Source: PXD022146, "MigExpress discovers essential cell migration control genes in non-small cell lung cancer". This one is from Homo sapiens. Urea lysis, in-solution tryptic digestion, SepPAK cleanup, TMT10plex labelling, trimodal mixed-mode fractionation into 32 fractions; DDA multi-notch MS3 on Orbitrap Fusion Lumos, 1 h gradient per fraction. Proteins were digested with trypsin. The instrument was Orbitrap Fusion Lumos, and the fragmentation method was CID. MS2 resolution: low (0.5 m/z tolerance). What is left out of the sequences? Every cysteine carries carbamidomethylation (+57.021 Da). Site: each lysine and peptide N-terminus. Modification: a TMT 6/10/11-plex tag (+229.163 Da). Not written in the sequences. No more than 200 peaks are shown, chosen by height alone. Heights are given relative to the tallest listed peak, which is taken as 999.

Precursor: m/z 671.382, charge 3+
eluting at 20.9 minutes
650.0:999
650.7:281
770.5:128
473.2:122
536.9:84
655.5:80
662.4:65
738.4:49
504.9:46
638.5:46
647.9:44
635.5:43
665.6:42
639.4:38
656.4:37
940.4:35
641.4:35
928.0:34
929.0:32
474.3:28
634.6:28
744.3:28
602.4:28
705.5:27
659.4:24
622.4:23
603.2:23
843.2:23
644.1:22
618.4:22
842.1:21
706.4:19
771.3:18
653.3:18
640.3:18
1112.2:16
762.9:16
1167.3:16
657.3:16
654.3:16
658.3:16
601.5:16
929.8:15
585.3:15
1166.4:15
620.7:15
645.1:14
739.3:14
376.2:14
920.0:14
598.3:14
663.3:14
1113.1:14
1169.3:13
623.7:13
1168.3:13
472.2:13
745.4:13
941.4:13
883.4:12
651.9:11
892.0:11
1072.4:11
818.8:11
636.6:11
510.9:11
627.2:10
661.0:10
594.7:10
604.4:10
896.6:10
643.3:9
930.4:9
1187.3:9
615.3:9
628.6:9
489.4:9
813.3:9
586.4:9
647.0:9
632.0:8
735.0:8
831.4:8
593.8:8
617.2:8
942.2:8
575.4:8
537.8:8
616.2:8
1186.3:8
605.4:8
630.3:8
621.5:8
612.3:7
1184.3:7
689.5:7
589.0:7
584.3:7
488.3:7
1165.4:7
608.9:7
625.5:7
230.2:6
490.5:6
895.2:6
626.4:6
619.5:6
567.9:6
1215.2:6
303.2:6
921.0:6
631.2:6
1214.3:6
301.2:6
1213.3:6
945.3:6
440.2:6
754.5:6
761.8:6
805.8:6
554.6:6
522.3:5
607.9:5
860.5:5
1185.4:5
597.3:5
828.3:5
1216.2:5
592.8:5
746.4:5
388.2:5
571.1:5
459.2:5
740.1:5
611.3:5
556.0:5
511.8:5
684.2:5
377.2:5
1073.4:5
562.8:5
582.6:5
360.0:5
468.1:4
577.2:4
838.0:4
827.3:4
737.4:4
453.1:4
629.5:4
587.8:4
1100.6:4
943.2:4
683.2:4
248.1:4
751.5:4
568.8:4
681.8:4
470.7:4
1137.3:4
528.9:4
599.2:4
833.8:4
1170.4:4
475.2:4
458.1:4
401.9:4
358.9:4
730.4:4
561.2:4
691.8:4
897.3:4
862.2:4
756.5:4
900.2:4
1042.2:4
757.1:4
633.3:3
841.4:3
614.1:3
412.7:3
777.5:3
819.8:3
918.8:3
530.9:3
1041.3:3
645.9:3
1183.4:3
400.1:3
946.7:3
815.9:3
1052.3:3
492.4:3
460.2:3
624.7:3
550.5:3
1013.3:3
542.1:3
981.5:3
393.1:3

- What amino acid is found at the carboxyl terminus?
  Lysine, written K.

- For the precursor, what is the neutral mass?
  Subtract 1.00728 from the m/z and multiply the result by 3: 2011.124 Da.

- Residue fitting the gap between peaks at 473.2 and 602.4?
  Gap: 129.2 | Match: glutamate (E) | Residue mass: 129.0

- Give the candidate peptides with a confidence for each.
  1. M(ox)LREPAEPVAAEPK | probable

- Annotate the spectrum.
  473.2 -> y2, 602.4 -> y3, 744.3 -> y5, 940.4 -> y7, 536.9 -> b7 2+, 770.5 -> b12 2+, 655.5 -> y4-H2O, 618.4 -> a3, 665.6 -> precursor-H2O 3+, 474.3 -> y2 isotope, 745.4 -> y5 isotope, 941.4 -> y7 isotope

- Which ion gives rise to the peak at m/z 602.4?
  The ion observed at m/z 602.4 is y3. It represents the last 3 residues (EPK), charge 1+.

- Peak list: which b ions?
  b7 and b12.

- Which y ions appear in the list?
  y2, y3, y5 and y7.